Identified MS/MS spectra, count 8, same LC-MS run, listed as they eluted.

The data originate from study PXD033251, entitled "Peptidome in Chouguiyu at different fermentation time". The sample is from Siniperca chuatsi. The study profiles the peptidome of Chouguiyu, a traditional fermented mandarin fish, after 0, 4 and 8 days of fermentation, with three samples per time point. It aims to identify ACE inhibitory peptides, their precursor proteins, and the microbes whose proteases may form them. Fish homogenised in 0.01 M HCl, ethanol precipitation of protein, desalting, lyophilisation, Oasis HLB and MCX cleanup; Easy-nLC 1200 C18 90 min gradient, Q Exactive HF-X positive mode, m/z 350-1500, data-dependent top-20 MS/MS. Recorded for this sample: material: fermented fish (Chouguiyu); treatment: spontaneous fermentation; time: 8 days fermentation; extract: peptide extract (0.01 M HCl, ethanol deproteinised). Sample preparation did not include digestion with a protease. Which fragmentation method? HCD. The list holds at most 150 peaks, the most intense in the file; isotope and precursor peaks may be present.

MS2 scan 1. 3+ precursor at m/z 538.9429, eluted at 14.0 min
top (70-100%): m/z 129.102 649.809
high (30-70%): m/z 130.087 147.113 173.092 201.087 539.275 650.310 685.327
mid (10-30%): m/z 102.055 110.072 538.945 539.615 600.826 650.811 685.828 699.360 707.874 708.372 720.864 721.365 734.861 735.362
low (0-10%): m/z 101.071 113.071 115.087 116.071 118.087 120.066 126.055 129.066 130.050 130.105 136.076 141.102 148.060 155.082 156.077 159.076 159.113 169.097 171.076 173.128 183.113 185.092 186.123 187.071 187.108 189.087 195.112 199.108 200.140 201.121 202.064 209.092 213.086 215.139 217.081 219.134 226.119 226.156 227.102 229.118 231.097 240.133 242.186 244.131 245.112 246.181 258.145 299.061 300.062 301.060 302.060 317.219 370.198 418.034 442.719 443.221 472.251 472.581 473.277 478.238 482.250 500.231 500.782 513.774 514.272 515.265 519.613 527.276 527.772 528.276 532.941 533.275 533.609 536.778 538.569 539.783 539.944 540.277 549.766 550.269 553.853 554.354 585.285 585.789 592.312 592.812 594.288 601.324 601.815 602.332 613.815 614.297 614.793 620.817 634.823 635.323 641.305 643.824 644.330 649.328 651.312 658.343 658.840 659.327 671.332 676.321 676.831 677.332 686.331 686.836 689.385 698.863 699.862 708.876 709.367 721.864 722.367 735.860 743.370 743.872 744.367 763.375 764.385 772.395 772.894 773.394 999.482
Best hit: AEVDAEQRRGADAVK, 90%
Elemental formula: C65H111N23O25
Cleavages seen: 8 of 14
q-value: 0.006
Measured neutral mass: 1613.807 Da
Fragment ions:
immonium Q 101.071
immonium E 102.055
int. GA 129.066
y1-H2O 129.102
y1-NH3 130.087
y1-H2O 13C 130.105
y1 147.113
int. DA-CO 159.076
y3^2+ 159.113
a2 173.092
int. DA 187.071
b2 201.087
int. EV-CO 201.121
int. EV 229.118
y2 246.181
y3 317.219
y13^3+ 472.251
y13^3+ 13C 472.581
y9^2+ 500.782
y14^3+ 515.265
precursor-H2O^3+ 532.941
precursor-NH3^3+ 533.275
precursor-NH3^3+ 13C 533.609
precursor^3+ 538.945
precursor^3+ 13C 539.275
y11-NH3^2+ 592.312
y11-NH3^2+ 13C 592.812
y11^2+ 600.826
y11^2+ 13C 601.324
y12-H2O^2+ 649.328
b12^2+ 649.809
b12^2+ 13C 650.310
b12^2+ 13C2 650.811
b12^2+ 13C3 651.312
y12^2+ 658.343
y12^2+ 13C 658.840
b13-H2O^2+ 676.321
b13^2+ 685.327
b13^2+ 13C 685.828
b13^2+ 13C2 686.331
b13^2+ 13C3 686.836
y13-H2O^2+ 698.863
y13-NH3^2+ 699.360
y13-NH3^2+ 13C 699.862
y13^2+ 707.874
y13^2+ 13C 708.372
y13^2+ 13C2 708.876
b14^2+ 734.861
b14^2+ 13C 735.362
b14^2+ 13C2 735.860
y14^2+ 772.395
y14^2+ 13C 772.894
y14^2+ 13C2 773.394

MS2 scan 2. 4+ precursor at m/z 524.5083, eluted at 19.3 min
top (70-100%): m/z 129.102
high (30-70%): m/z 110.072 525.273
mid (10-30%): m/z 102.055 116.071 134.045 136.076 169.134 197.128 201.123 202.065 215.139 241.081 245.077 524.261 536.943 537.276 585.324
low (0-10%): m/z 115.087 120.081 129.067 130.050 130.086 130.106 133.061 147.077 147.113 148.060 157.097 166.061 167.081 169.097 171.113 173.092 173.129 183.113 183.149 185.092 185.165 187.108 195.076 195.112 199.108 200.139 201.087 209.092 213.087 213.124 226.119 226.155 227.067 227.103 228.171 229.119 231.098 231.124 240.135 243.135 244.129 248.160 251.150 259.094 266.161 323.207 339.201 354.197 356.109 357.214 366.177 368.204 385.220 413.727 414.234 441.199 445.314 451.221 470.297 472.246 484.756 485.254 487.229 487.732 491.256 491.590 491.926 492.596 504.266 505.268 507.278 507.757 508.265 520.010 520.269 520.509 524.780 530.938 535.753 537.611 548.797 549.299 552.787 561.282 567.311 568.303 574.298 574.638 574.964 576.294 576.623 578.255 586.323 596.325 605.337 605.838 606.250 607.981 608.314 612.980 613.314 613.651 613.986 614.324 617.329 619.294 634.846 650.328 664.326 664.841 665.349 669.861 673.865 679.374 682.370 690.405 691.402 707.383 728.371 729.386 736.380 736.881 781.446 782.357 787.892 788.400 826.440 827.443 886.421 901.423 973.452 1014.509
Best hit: EEDIHPRNPPKYDKIED, 99%
Elemental formula: C91H139N25O32
Cleavages seen: 9 of 16
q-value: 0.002
Measured neutral mass: 2094.004 Da
Fragment ions:
a1 102.055
immonium H 110.072
y1 134.045
immonium Y 136.076
a2 231.098
b2-H2O 241.081
y2-H2O 245.077
b2 259.094
int. PPK 323.207
b3-H2O 356.109
int. DKI 357.214
int. DIH 366.177
int. PRN 368.204
b8-H2O^2+ 487.229
b8-H2O^2+ 13C 487.732
y12^3+ 491.256
y12^3+ 13C 491.590
y12^3+ 13C2 491.926
y4 504.266
precursor-H2O^4+ 520.010
b9-H2O^2+ 535.753
y13^3+ 536.943
y13^3+ 13C 537.276
y13^3+ 13C2 537.611
y9^2+ 552.787
y14^3+ 574.638
b5-H2O 606.250
y15^3+ 612.980
y15^3+ 13C 613.314
y15^3+ 13C2 613.651
y15^3+ 13C3 613.986
y5 619.294
int. PRNPPK 690.405
int. PRNPPK 13C 691.402
y12^2+ 736.380
y12^2+ 13C 736.881
y6 782.357
b8-H2O 973.452

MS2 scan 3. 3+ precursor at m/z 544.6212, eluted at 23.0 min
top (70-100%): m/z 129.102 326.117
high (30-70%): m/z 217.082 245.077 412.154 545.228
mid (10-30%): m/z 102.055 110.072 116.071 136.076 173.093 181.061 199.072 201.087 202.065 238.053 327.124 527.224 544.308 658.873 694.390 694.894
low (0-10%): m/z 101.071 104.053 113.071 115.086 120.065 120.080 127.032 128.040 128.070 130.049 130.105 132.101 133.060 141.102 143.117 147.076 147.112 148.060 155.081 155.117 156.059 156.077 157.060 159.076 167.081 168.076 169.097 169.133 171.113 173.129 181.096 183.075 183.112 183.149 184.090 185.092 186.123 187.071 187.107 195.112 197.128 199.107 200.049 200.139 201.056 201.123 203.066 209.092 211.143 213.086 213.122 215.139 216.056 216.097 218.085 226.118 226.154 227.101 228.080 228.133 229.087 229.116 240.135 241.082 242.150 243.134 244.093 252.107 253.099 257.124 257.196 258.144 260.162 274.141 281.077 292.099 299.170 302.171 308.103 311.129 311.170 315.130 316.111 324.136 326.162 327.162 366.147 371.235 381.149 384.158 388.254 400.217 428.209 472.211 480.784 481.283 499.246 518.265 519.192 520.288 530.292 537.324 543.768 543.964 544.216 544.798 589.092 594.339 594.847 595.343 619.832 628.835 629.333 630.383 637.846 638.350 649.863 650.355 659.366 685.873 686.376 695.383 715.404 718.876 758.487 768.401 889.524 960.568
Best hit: DEAENLAMKGGKKQL, 99%
Elemental formula: C68H118N20O24S
Cleavages seen: 11 of 14
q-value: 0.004
Measured neutral mass: 1630.842 Da
Fragment ions:
immonium Q 101.071
immonium E 102.055
immonium M 104.053
y1 132.101
a2 217.082
a2 13C 218.085
y2-H2O 242.150
y2-NH3 243.134
b2 245.077
y2 260.162
b3 316.111
y3-NH3 371.235
y3 388.254
y9^2+ 480.784
y9^2+ 13C 481.283
y10^2+ 537.324
y11^2+ 594.339
y6 630.383
y12-H2O^2+ 649.863
y12-NH3^2+ 650.355
y12^2+ 658.873
y13-NH3^2+ 685.873
y13-NH3^2+ 13C 686.376
y13^2+ 694.390
y13^2+ 13C 694.894
y7 758.487
y8 889.524
y9 960.568

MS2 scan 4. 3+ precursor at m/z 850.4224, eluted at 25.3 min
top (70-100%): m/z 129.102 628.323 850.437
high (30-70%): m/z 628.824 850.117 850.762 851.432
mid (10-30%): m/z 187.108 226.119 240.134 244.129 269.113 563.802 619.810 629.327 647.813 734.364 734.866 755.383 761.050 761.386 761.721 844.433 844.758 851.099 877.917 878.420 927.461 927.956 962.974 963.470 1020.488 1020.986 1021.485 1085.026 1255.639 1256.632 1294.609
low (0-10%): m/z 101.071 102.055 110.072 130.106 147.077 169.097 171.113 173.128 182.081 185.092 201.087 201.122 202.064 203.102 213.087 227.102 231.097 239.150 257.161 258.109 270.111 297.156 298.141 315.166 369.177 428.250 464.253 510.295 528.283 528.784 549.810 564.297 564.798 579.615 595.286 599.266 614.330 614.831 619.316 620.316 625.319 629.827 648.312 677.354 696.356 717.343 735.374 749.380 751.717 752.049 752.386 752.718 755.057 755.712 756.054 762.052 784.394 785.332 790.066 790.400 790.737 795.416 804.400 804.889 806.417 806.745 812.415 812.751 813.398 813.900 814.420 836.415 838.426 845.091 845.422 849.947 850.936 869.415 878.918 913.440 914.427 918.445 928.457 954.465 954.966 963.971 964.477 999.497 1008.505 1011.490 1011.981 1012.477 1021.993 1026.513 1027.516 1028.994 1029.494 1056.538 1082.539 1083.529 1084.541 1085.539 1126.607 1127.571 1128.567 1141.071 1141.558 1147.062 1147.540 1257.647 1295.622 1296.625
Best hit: KQKQREEQAEPDGTEVADKISY, 99%
Elemental formula: C107H173N31O41
Cleavages seen: 14 of 21
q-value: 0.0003
Measured neutral mass: 2548.245 Da
Fragment ions:
immonium Q 101.071
immonium E 102.055
int. VA 171.113
int. IS-CO 173.128
y1 182.081
int. PD-CO 185.092
int. AE 201.087
int. IS 201.122
int. TE-CO 203.102
int. PD 213.087
int. EP 227.102
int. TE 231.097
b2-H2O 239.150
b2-NH3 240.134
int. DK 244.129
b2 257.161
int. EQ 258.109
y2 269.113
int. AEP 298.141
int. ADK 315.166
int. ADKI 428.250
b7^2+ 464.253
y4 510.295
b8^2+ 528.283
b8^2+ 13C 528.784
b9^2+ 563.802
int. PDGTEV 599.266
b10-H2O^2+ 619.316
b10-NH3^2+ 619.810
b10-NH3^2+ 13C 620.316
y5 625.319
b10^2+ 628.323
b10^2+ 13C 628.824
b10^2+ 13C2 629.327
b10^2+ 13C3 629.827
y12^2+ 647.813
y12^2+ 13C 648.312
y6 696.356
b12^2+ 734.364
b12^2+ 13C 734.866
b12^2+ 13C2 735.374
y7 795.416
b14-H2O^2+ 804.400
b14-NH3^2+ 804.889
b14^2+ 813.398
b14^2+ 13C 813.900
b15-NH3^2+ 869.415
b15^2+ 877.917
b15^2+ 13C 878.420
b15^2+ 13C2 878.918
b16-H2O^2+ 918.445
b16^2+ 927.461
b16^2+ 13C 927.956
b16^2+ 13C2 928.457
b17-NH3^2+ 954.465
b17-NH3^2+ 13C 954.966
b17^2+ 962.974
b17^2+ 13C 963.470
b17^2+ 13C2 963.971
b17^2+ 13C3 964.477
b18-H2O^2+ 1011.490
b18^2+ 1020.488
b18^2+ 13C 1020.986
b18^2+ 13C2 1021.485
b18^2+ 13C3 1021.993
y10 1082.539
b19^2+ 1084.541
b9 1126.607
b20^2+ 1141.071
y20^2+ 1147.062
b10 1255.639
b10 13C 1256.632
y12 1294.609
y12 13C 1295.622
y12 13C2 1296.625

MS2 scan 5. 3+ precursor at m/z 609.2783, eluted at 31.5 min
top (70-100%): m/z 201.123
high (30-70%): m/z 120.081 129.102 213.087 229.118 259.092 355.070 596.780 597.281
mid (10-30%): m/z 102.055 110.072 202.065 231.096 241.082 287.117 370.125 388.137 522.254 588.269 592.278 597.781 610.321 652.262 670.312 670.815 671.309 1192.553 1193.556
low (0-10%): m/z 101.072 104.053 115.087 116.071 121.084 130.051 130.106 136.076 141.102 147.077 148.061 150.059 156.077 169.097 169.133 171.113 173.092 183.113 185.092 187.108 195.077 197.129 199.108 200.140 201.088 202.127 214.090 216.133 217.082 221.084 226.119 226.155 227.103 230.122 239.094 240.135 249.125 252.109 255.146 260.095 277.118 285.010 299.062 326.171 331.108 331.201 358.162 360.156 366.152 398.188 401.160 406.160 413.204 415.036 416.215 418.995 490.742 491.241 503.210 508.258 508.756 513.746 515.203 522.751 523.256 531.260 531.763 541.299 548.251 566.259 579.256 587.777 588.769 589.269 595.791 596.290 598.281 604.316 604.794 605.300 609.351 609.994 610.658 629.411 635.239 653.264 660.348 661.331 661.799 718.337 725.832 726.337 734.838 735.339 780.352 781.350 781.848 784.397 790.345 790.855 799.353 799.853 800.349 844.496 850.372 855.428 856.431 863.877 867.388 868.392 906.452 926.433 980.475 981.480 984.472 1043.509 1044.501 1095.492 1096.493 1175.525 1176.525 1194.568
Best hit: VEEEFPDLSKHNNHM, 99%
Elemental formula: C78H116N22O27S
Cleavages seen: 14 of 14
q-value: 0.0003
Measured neutral mass: 1824.813 Da
Fragment ions:
immonium E 102.055
immonium M 104.053
immonium H 110.072
immonium F 120.081
immonium F 13C 121.084
y1 150.059
int. PD-CO 185.092
a2 201.123
a2 13C 202.127
int. PD 213.087
int. PD 13C 214.090
int. SK 216.133
b2 229.118
b2 13C 230.122
int. EE-CO 231.096
int. EE-H2O 241.082
int. EF-CO 249.125
int. HN 252.109
int. EE 259.092
int. EE 13C 260.095
int. EF 277.118
y2 287.117
int. PDL 326.171
b3 358.162
int. FPD 360.156
int. HNN 366.152
int. EEE-H2O 370.125
int. EEE 388.137
y3 401.160
int. EEF 406.160
int. PDLS 413.204
y8^2+ 490.742
y8^2+ 13C 491.241
int. EEFP 503.210
y4 515.203
int. PDLSK 541.299
y9^2+ 548.251
b10^2+ 587.777
y10-NH3^2+ 588.269
y10-NH3^2+ 13C 588.769
y10-NH3^2+ 13C2 589.269
y10^2+ 596.780
y10^2+ 13C 597.281
y10^2+ 13C2 597.781
y10^2+ 13C3 598.281
y5-NH3 635.239
y5 652.262
y5 13C 653.264
y11-NH3^2+ 661.799
y11^2+ 670.312
y11^2+ 13C 670.815
y12-H2O^2+ 725.832
y12-H2O^2+ 13C 726.337
y12^2+ 734.838
y12^2+ 13C 735.339
y6 780.352
y6 13C 781.350
y13-H2O^2+ 790.345
y13^2+ 799.353
y13^2+ 13C 799.853
y13^2+ 13C2 800.349
y7-NH3 850.372
y14^2+ 863.877
y7 867.388
y7 13C 868.392
y8 980.475
y8 13C 981.480
y9 1095.492
y9 13C 1096.493
y10-NH3 1175.525
y10-NH3 13C 1176.525
y10 1192.553
y10 13C 1193.556
y10 13C2 1194.568

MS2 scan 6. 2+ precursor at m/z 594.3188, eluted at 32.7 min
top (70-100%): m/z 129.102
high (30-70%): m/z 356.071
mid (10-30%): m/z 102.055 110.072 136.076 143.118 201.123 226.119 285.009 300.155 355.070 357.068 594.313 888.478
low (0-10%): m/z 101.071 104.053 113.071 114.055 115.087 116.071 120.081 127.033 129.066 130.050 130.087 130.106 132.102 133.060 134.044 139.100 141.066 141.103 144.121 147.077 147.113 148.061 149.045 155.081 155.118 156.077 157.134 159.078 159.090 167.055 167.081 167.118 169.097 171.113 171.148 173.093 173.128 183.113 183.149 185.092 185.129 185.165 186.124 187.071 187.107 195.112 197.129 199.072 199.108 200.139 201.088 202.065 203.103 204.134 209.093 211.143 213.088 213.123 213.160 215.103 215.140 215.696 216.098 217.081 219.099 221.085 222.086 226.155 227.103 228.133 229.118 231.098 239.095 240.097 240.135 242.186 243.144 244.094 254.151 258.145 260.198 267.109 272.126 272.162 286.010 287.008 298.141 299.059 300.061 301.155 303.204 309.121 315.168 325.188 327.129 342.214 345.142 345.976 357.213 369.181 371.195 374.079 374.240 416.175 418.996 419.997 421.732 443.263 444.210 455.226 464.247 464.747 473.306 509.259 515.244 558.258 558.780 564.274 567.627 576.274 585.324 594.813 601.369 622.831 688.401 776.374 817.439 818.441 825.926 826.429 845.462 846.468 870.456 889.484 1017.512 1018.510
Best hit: ADIAESQVNKL, 90%
Elemental formula: C50H86N14O19
Cleavages seen: 9 of 10
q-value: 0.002
Measured neutral mass: 1186.623 Da
Fragment ions:
immonium Q 101.071
immonium E 102.055
y1 132.102
a2 159.078
b2 187.071
y2-H2O 242.186
y2 260.198
a3 272.162
b3 300.155
b3 13C 301.155
y3-NH3 357.213
b4 371.195
y3 374.240
y4 473.306
precursor^2+ 594.313
precursor^2+ 13C 594.813
y5 601.369
y6 688.401
y7 817.439
y7 13C 818.441
y8-H2O 870.456
y8 888.478
y8 13C 889.484

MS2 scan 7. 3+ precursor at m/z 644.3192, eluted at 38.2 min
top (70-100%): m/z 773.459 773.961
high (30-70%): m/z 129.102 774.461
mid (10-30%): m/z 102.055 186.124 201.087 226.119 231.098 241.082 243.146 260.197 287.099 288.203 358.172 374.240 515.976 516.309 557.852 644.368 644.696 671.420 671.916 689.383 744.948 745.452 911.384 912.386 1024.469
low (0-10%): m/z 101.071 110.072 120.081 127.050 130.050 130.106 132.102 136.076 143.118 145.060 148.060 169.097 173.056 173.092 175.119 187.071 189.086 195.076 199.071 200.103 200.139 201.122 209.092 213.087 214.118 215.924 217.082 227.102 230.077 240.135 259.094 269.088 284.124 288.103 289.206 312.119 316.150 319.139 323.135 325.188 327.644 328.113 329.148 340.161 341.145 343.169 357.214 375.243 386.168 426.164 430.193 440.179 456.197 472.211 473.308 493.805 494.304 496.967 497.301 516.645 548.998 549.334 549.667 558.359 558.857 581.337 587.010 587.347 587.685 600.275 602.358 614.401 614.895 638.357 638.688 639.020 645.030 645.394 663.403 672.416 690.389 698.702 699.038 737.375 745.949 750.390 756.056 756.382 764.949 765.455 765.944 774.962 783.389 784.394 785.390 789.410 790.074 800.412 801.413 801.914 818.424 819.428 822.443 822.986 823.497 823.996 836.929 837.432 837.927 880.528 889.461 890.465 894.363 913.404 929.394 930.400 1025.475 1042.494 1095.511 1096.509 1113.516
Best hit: EEAEERADIAESQVNKL, 90%
Elemental formula: C79H131N23O33
Cleavages seen: 6 of 16
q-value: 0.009
Measured neutral mass: 1929.936 Da
Fragment ions:
immonium Q 101.071
a1 102.055
y1 132.102
a2 231.098
b2-H2O 241.082
b2 259.094
y2 260.197
b3-H2O 312.119
y3-NH3 357.214
y3 374.240
y3 13C 375.243
y4 473.308
y7-NH3 800.412
y14^2+ 801.413
y14^2+ 13C 801.914
y15^2+ 836.929
y15^2+ 13C 837.432
y15^2+ 13C2 837.927

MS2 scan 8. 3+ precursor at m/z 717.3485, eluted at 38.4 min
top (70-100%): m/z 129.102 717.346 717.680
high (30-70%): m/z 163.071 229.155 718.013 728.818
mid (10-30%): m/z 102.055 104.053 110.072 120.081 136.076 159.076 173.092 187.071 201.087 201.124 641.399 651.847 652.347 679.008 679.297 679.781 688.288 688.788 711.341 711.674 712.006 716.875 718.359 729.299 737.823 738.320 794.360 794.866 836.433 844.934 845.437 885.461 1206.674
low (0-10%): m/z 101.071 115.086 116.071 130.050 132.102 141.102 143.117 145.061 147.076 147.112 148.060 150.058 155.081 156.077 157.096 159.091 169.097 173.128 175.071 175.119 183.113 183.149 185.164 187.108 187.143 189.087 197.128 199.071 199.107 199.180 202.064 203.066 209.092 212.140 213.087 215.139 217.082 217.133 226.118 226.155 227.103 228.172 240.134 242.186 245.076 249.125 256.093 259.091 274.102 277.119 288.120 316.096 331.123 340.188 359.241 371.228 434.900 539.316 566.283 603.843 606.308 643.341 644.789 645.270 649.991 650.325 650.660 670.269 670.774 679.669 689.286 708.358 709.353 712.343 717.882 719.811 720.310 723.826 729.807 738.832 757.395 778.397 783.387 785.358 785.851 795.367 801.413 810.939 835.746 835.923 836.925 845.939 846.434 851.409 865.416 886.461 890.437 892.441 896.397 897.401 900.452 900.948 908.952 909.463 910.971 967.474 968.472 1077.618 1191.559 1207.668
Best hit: DSMQSALDSEVRSRNDALR, 90%
Elemental formula: C84H144N30O34S
Cleavages seen: 8 of 18
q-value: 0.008
Measured neutral mass: 2149.024 Da
Fragment ions:
immonium Q 101.071
immonium E 102.055
immonium M 104.053
a2 175.071
y1 175.119
b2 203.066
b3-H2O 316.096
y3 359.241
y16^3+ 606.308
y11-NH3^2+ 643.341
y17^3+ 649.991
y17^3+ 13C 650.325
y17^3+ 13C2 650.660
y11^2+ 651.847
y11^2+ 13C 652.347
y12^2+ 709.353
precursor-H2O^3+ 711.341
precursor-H2O^3+ 13C 711.674
precursor-H2O^3+ 13C2 712.006
precursor-H2O^3+ 13C3 712.343
precursor^3+ 717.346
precursor^3+ 13C 717.680
precursor^3+ 13C2 718.013
y13-NH3^2+ 757.395
y14^2+ 801.413
y15-H2O^2+ 835.923
y15-NH3^2+ 836.433
y15^2+ 844.934
y15^2+ 13C 845.437
y15^2+ 13C2 845.939
y15^2+ 13C3 846.434
b16^2+ 896.397
y16-NH3^2+ 900.452
y16-NH3^2+ 13C 900.948
y16^2+ 908.952